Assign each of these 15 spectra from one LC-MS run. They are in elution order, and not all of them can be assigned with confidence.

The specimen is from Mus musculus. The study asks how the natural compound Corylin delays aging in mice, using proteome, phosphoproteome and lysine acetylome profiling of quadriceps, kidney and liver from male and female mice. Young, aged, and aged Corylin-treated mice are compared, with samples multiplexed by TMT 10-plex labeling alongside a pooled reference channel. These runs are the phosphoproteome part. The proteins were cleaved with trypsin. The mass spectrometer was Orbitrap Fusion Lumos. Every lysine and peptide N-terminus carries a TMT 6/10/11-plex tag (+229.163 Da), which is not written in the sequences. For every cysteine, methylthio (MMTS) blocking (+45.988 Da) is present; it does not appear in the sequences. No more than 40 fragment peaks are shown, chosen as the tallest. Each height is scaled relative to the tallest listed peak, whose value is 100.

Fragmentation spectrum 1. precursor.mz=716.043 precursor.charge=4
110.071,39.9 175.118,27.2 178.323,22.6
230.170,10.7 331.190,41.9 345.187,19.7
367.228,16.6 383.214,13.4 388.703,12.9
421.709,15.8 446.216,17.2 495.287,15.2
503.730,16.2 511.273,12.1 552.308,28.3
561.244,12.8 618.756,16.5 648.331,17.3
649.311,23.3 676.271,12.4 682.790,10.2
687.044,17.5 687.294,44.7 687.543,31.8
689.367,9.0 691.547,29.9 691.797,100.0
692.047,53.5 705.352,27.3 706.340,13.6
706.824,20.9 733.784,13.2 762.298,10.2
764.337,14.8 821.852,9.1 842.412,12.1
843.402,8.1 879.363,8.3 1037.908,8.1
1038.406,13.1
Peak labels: 110.071 is Imm-H, 691.547 is precursor-H3PO4^4, 552.308 is b3, 705.352 is y6, 175.118 is y1, 649.311 is y12-H3PO4^2, 706.824 is y13-H3PO4^2, 345.187 is b4^2, 648.331 is y5, 446.216 is b6^2, 367.228 is b1, 618.756 is b9^2, 503.730 is b7^2, 421.709 is y7^2, 495.287 is b2, 764.337 is y14-H3PO4^2, 383.214 is y3, 733.784 is b11^2, 1038.406 is y19-H3PO4^2+i, 388.703 is b5^2, 561.244 is b8^2, 676.271 is b10^2, 511.273 is y4, 842.412 is y7, 230.170 is cleaved tag, 762.298 is b12^2, 821.852 is y15-H3PO4^2, 689.367 is b4, 879.363 is y16-H3PO4^2, 1037.908 is y19-H3PO4^2
Leading candidate: HQGHSDDDDDDGVS(+79.97)TEHGHQAHR
Conf.: 0.60
Alternatives: HQGHSDDDDDDGVST(+79.97)EHGHQAHR (confidence 0.40)
Positional isomers that this scan does not fully resolve.

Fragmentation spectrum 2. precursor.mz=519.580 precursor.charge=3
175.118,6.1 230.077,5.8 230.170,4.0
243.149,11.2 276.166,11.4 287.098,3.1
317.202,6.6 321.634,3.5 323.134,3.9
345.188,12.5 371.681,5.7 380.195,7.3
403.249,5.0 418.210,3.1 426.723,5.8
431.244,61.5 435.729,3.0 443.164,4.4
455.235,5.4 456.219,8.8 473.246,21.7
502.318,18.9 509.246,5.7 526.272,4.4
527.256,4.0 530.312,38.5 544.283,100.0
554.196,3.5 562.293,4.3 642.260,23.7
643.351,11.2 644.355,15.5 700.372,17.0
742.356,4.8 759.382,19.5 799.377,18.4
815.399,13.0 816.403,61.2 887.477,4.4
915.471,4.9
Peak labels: 544.283 is y5-H3PO4, 431.244 is b2, 816.403 is b6, 530.312 is b3, 642.260 is y5, 473.246 is y4-H3PO4, 759.382 is b5, 502.318 is a3, 799.377 is b6-NH3, 700.372 is y7-H3PO4, 644.355 is b4, 815.399 is y8-H3PO4, 345.188 is y3-H3PO4, 276.166 is y2, 643.351 is y6-H3PO4, 317.202 is b1, 175.118 is y1, 230.077 is internal-ND, 403.249 is a2, 915.471 is b7, 742.356 is b5-NH3, 887.477 is a7, 443.164 is y3, 230.170 is cleaved tag, 321.634 is y5^2, 554.196 is y4-NH3, 287.098 is internal-NDG
Leading candidate: SNVNDGVAQS(+79.97)TR
Conf.: 0.90
Alternatives: SNVNDGVAQST(+79.97)R (confidence 0.10)
Positional isomers that this scan does not fully resolve.
Monoisotopic mass: 1555.7195 Da
Backbone bonds with an ion: 10 of 11
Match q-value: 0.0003

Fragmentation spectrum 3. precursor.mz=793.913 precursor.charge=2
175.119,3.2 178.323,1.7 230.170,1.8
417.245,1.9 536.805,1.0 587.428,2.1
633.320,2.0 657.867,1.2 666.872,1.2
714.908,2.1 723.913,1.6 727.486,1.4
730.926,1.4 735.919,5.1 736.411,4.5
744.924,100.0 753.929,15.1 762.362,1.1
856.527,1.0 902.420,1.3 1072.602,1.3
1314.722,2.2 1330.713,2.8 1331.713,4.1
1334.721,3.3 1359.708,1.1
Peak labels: 744.924 is precursor-H3PO4^2, 175.119 is y1, 1314.722 is b8-H3PO4, 587.428 is b1, 633.320 is y5, 417.245 is y3, 230.170 is cleaved tag, 727.486 is b3-H3PO4, 902.420 is y8-H3PO4, 1072.602 is b6-H3PO4, 657.867 is b8-H3PO4^2, 762.362 is y6, 856.527 is b4-H3PO4, 536.805 is b6-H3PO4^2
Leading candidate: KAS(+79.97)ESELER
Conf.: 0.99
Monoisotopic mass: 1585.8118 Da
Backbone bonds with an ion: 5 of 8
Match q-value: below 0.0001

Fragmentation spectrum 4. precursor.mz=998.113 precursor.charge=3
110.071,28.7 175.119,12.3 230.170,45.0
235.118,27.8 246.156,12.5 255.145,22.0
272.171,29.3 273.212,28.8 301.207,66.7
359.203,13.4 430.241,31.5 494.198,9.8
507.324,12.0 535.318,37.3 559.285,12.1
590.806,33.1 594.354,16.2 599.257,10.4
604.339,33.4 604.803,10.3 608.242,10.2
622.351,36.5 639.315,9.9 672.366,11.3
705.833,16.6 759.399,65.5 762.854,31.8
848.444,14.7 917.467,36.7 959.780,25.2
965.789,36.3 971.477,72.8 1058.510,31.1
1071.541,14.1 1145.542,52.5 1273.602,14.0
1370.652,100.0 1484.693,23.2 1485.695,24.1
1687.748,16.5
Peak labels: 1370.652 is y13, 971.477 is y9, 301.207 is b1, 759.399 is y7, 1145.542 is y11, 230.170 is cleaved tag, 535.318 is b3, 917.467 is b7-H3PO4, 622.351 is b4, 604.339 is b4-H2O, 762.854 is b13-H3PO4^2, 430.241 is y4, 1058.510 is y10, 272.171 is y2, 273.212 is a1, 110.071 is Imm-H, 235.118 is internal-PH, 1485.695 is y14+i, 1484.693 is y14, 255.145 is y2-NH3, 705.833 is b12-H3PO4^2, 594.354 is a4, 848.444 is b6, 1071.541 is b9-H3PO4, 1273.602 is y12, 359.203 is y3, 175.119 is y1, 559.285 is y5, 507.324 is a3, 672.366 is y6, 604.803 is b10-H3PO4^2, 608.242 is internal-PGHSDN, 494.198 is internal-PGHSD
Leading candidate: APHSPES(+79.97)PGHSDNPQSSPDSLEASPR
Conf.: 0.99
Monoisotopic mass: 2991.3199 Da
Backbone bonds with an ion: 17 of 25
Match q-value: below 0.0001

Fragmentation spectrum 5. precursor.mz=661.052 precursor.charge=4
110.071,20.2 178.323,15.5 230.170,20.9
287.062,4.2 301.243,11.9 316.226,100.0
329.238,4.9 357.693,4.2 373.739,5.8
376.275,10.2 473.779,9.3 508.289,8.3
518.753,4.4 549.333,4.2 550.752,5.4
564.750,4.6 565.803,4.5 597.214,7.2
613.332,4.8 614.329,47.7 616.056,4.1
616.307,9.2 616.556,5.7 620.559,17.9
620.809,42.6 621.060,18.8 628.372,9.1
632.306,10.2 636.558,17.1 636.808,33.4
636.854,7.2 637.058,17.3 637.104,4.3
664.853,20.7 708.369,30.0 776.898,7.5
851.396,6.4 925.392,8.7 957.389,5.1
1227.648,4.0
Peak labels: 316.226 is y3^2, 614.329 is y9-H3PO4^2, 636.808 is precursor-H3PO4^4+i, 708.369 is y11-H3PO4^2, 230.170 is cleaved tag, 664.853 is y10-H3PO4^2, 110.071 is Imm-H, 637.058 is precursor-H3PO4^4+2i, 636.558 is precursor-H3PO4^4, 301.243 is a1, 376.275 is y1, 473.779 is y6^2, 508.289 is y7-H3PO4^2, 776.898 is y12-H3PO4^2, 851.396 is y13-H3PO4^2, 373.739 is y4^2, 329.238 is b1, 613.332 is b3, 564.750 is b7^2, 565.803 is y8-H3PO4^2, 357.693 is b4^2, 549.333 is b3-CH4SO, 287.062 is internal-CH, 1227.648 is y9-H3PO4
Leading candidate: VM(+15.99)HTQCHSTPDS(+79.97)AEDVRK
Conf.: 0.99
Monoisotopic mass: 2640.1901 Da
Backbone bonds with an ion: 8 of 17
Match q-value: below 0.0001

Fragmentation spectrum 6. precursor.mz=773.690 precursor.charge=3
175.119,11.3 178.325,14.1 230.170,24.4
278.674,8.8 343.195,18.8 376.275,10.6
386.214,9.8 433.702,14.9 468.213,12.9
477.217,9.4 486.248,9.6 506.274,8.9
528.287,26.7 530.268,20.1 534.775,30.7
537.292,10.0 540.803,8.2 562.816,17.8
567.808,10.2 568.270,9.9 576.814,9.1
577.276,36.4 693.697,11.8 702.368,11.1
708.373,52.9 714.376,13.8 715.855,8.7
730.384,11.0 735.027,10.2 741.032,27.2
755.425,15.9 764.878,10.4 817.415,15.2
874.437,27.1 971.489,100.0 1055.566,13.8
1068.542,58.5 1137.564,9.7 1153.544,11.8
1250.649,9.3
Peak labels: 971.489 is y10, 1068.542 is y11, 577.276 is b8-H3PO4^2, 534.775 is y11^2, 741.032 is precursor-H3PO4^3, 874.437 is y9, 230.170 is cleaved tag, 530.268 is y5, 343.195 is b4-H3PO4^2, 817.415 is y8, 433.702 is b5-H3PO4^2, 1153.544 is b8-H3PO4, 175.119 is y1, 730.384 is y7, 386.214 is y3, 1137.564 is y12-H2O, 486.248 is y10^2, 477.217 is b6-H3PO4^2, 1250.649 is y13-H2O, 278.674 is b3-H3PO4^2
Leading candidate: RTS(+79.97)ET(+79.97)SISPPGSSIGSPNR
Conf.: 0.45
Alternatives: RT(+79.97)SET(+79.97)SISPPGSSIGSPNR (confidence 0.20); RTS(+79.97)ETSIS(+79.97)PPGSSIGSPNR (confidence 0.20); RT(+79.97)SETSIS(+79.97)PPGSSIGSPNR (confidence 0.05)
Positional isomers that this scan does not fully resolve.

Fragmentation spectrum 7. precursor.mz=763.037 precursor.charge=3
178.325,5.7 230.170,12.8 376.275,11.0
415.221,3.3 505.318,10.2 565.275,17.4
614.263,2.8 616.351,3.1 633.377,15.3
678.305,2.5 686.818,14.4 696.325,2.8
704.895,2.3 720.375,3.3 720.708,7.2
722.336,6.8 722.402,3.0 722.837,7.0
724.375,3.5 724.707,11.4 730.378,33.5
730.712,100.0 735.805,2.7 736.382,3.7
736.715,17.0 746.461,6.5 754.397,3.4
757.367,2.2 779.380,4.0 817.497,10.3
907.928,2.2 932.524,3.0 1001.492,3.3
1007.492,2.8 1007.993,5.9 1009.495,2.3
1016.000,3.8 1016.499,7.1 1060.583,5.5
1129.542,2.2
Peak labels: 730.378 is precursor-H3PO4^3, 565.275 is b9-H3PO4^2, 633.377 is y3, 686.818 is b11-H3PO4^2, 230.170 is cleaved tag, 376.275 is y1, 817.497 is y5, 505.318 is y2, 722.837 is b12-H3PO4^2+i, 722.336 is b12-H3PO4^2, 746.461 is y4, 1060.583 is y7, 415.221 is b6-H3PO4^2, 616.351 is y3-NH3, 932.524 is y6, 614.263 is b9^2, 735.805 is b11^2, 757.367 is precursor-NH3^3, 1129.542 is b9-H3PO4
Leading candidate: S(+79.97)SSRAEANDQDAIQEK
Conf.: 0.50
Alternatives: SS(+79.97)SRAEANDQDAIQEK (confidence 0.25); SSS(+79.97)RAEANDQDAIQEK (confidence 0.25)
Positional isomers that this scan does not fully resolve.

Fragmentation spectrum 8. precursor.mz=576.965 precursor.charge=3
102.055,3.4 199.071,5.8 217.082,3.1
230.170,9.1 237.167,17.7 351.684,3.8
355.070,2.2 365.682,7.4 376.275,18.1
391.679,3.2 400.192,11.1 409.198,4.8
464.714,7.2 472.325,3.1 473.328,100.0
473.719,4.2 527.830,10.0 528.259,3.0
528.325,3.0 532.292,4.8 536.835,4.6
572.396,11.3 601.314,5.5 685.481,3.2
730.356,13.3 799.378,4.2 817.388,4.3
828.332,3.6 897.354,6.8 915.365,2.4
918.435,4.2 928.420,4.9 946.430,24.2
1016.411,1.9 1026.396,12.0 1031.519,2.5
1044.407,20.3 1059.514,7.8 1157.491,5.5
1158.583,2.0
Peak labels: 473.328 is y2, 946.430 is b7-H3PO4, 1044.407 is b7, 376.275 is y1, 237.167 is y2^2, 730.356 is b5-H3PO4, 1026.396 is b7-H2O, 572.396 is y3, 230.170 is cleaved tag, 1059.514 is b8-H3PO4, 897.354 is b6-H2O, 199.071 is internal-ES-H2O, 601.314 is b4-H3PO4, 1157.491 is b8, 532.292 is b3, 817.388 is b6-H3PO4, 828.332 is b5, 102.055 is Imm-E, 685.481 is y4, 217.082 is internal-ES, 915.365 is b6, 1158.583 is b9-H3PO4, 1016.411 is a7
Leading candidate: SSQS(+79.97)ESEIVPK
Conf.: 0.95
Monoisotopic mass: 1727.8748 Da
Backbone bonds with an ion: 7 of 10
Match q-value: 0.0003

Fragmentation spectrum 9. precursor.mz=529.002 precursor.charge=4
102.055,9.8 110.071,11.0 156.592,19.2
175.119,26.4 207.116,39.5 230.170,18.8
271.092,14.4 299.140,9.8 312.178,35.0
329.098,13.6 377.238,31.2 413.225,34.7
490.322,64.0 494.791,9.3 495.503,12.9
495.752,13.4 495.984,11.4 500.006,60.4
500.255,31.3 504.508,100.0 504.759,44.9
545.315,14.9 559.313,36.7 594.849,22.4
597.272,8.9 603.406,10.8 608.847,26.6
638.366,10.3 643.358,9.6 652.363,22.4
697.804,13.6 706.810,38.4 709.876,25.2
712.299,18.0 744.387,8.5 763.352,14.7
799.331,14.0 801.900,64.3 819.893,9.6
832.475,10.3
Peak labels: 504.508 is precursor-H3PO4^4, 801.900 is b12-H3PO4^2, 490.322 is b2, 504.759 is precursor-H3PO4^4+i, 207.116 is y3^2, 706.810 is y12-H3PO4^2, 559.313 is b7^2, 312.178 is y2, 413.225 is y3, 377.238 is b1, 608.847 is b8^2, 175.119 is y1, 709.876 is b10^2, 652.363 is b9^2, 156.592 is y2^2, 230.170 is cleaved tag, 712.299 is y6-H3PO4, 763.352 is y13-H3PO4^2, 799.331 is y7-H3PO4, 110.071 is Imm-H, 603.406 is b3, 832.475 is b5, 102.055 is Imm-E, 299.140 is y5-H3PO4^2, 643.358 is b9-H2O^2, 819.893 is y14-H3PO4^2, 494.791 is b6^2, 597.272 is y5-H3PO4, 744.387 is b11-H3PO4^2
Leading candidate: FIINDREVSDS(+79.97)DTHR
Conf.: 0.99
Monoisotopic mass: 2111.9840 Da
Backbone bonds with an ion: 12 of 14
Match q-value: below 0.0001

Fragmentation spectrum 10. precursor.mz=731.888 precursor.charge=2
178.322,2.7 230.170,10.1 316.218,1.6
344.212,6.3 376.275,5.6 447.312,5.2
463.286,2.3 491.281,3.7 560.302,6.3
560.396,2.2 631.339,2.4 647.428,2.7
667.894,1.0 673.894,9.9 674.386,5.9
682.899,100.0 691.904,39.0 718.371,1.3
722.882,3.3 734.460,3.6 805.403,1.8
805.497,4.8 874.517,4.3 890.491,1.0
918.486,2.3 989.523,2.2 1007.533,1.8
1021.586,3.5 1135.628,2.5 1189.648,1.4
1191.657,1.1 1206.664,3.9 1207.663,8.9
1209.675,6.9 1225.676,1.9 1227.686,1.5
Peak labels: 682.899 is precursor-H3PO4^2, 230.170 is cleaved tag, 560.302 is b3-H3PO4, 344.212 is b1, 376.275 is y1, 447.312 is y2, 805.497 is y6, 874.517 is y7-H3PO4, 491.281 is b2, 734.460 is y5, 1021.586 is y8-H3PO4, 722.882 is precursor-H2O^2, 647.428 is y4, 631.339 is b4-H3PO4, 463.286 is a2, 918.486 is b7-H3PO4, 989.523 is b8-H3PO4, 560.396 is y3, 805.403 is b6-H3PO4, 316.218 is a1, 718.371 is b5-H3PO4
Leading candidate: NFS(+79.97)ASSIAK
Conf.: 0.99
Monoisotopic mass: 1461.7634 Da
Backbone bonds with an ion: 8 of 8
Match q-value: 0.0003

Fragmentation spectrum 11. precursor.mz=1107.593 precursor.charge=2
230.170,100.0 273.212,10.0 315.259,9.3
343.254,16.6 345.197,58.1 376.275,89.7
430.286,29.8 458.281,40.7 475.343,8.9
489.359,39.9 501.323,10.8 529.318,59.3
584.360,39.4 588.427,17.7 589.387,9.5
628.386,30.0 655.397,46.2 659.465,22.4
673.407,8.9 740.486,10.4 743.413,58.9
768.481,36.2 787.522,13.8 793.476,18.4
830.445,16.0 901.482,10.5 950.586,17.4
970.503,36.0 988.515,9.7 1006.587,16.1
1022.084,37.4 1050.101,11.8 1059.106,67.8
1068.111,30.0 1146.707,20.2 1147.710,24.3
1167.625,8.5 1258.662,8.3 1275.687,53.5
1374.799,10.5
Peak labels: 230.170 is cleaved tag, 376.275 is y1, 529.318 is b3, 743.413 is b5, 345.197 is b1, 458.281 is b2, 489.359 is y2, 970.503 is b8-H3PO4, 628.386 is b4, 430.286 is a2, 1147.710 is y8+i, 659.465 is y4, 1146.707 is y8, 588.427 is y3, 950.586 is y6, 830.445 is b6, 787.522 is y5, 501.323 is a3, 901.482 is b7
Leading candidate: DLAVDSAS(+79.97)PVYQAVIK
Conf.: 0.99
Monoisotopic mass: 2213.1750 Da
Backbone bonds with an ion: 14 of 15

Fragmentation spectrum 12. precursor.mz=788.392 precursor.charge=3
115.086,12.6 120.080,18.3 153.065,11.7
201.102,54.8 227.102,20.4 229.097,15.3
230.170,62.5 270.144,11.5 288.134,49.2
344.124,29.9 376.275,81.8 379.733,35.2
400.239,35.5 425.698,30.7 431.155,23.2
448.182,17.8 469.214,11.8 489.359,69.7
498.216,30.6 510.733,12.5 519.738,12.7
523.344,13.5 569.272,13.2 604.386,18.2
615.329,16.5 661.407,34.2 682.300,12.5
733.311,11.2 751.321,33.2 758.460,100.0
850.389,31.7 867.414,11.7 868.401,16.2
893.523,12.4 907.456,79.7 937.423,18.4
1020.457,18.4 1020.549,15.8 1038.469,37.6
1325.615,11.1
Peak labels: 758.460 is y5, 376.275 is y1, 907.456 is y6, 489.359 is y2, 230.170 is cleaved tag, 1038.469 is b8-H2O, 400.239 is b2-H3PO4, 379.733 is y5^2, 661.407 is y4, 751.321 is b5-H2O, 850.389 is b6-H2O, 498.216 is b2, 937.423 is b7-H2O, 604.386 is y3, 868.401 is b6, 1020.549 is y7, 682.300 is b4, 1325.615 is b11-H2O
Leading candidate: ST(+79.97)PSSVSTVSTICPGDLK
Conf.: 0.85
Alternatives: S(+79.97)TPSSVSTVSTICPGDLK (confidence 0.10)
Positional isomers that this scan does not fully resolve.
Monoisotopic mass: 2362.1567 Da
Backbone bonds with an ion: 10 of 17
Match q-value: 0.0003

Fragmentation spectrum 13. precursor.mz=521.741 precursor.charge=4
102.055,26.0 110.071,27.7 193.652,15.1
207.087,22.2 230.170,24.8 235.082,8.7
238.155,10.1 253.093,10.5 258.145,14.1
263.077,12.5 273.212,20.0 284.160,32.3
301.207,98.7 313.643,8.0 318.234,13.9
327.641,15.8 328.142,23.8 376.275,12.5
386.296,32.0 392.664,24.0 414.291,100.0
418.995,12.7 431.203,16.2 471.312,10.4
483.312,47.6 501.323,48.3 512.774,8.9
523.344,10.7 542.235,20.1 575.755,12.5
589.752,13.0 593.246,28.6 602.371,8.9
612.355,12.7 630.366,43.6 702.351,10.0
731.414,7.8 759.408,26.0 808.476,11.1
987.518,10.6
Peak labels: 414.291 is b2, 301.207 is b1, 501.323 is b3, 483.312 is b3-H2O, 630.366 is b4, 386.296 is a2, 110.071 is Imm-H, 102.055 is Imm-E, 759.408 is b5, 230.170 is cleaved tag, 273.212 is a1, 612.355 is b4-H2O, 987.518 is b7, 253.093 is internal-DH, 602.371 is a4, 731.414 is a5
Leading candidate: AISEELDHALNDM(+15.99)TS(+79.97)I
Conf.: 0.55
Alternatives: AISEELDHALNDM(+15.99)T(+79.97)SI (confidence 0.30)
Positional isomers that this scan does not fully resolve.

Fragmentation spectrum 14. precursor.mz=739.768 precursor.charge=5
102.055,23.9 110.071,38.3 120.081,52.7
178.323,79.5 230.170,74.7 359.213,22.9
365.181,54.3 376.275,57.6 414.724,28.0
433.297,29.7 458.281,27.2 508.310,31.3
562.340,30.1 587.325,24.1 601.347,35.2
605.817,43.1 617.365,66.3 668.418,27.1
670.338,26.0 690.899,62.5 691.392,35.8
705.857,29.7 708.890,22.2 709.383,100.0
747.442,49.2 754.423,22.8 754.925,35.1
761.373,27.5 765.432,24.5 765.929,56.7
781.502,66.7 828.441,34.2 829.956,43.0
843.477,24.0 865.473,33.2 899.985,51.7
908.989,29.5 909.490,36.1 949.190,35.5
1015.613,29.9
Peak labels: 230.170 is cleaved tag, 376.275 is y1, 899.985 is b12-NH3^2, 605.817 is y9-H3PO4^2, 110.071 is Imm-H, 828.441 is y5, 562.340 is y3, 433.297 is y2, 705.857 is y11-H3PO4^2, 414.724 is y5^2, 670.338 is y10-H3PO4^2, 765.432 is b9^2, 102.055 is Imm-E, 708.890 is b8^2
Leading candidate: QIDQEKSELQASLEEAEAS(+79.97)LEHEEGK
Conf.: 0.90
Monoisotopic mass: 3693.8231 Da
Backbone bonds with an ion: 6 of 25
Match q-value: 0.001

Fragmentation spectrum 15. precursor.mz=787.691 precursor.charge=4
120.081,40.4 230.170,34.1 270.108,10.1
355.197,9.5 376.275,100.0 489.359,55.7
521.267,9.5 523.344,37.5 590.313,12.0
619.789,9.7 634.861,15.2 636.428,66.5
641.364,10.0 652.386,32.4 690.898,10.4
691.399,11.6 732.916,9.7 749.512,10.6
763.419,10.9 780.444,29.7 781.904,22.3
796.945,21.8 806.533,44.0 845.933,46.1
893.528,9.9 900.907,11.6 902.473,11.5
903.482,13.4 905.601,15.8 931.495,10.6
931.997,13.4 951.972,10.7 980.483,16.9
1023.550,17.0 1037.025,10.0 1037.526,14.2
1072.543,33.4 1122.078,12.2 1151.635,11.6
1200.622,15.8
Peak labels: 376.275 is y1, 636.428 is y3, 489.359 is y2, 845.933 is b10^2, 806.533 is y5, 120.081 is Imm-F, 230.170 is cleaved tag, 1072.543 is b15^2, 781.904 is b9^2, 796.945 is b10-H3PO4^2, 1023.550 is b15-H3PO4^2, 980.483 is b13^2, 905.601 is y6, 1037.526 is b14^2+i, 931.997 is b13-H3PO4^2+i, 1122.078 is b16^2, 590.313 is b3-H3PO4, 951.972 is b12^2, 931.495 is b13-H3PO4^2, 749.512 is y4, 270.108 is internal-PDG, 1037.025 is b14^2, 732.916 is b9-H3PO4^2
Leading candidate: YNT(+79.97)FGEALKQPDGIAVVGIFLK
Conf.: 0.99
Monoisotopic mass: 3146.7390 Da
Backbone bonds with an ion: 12 of 21
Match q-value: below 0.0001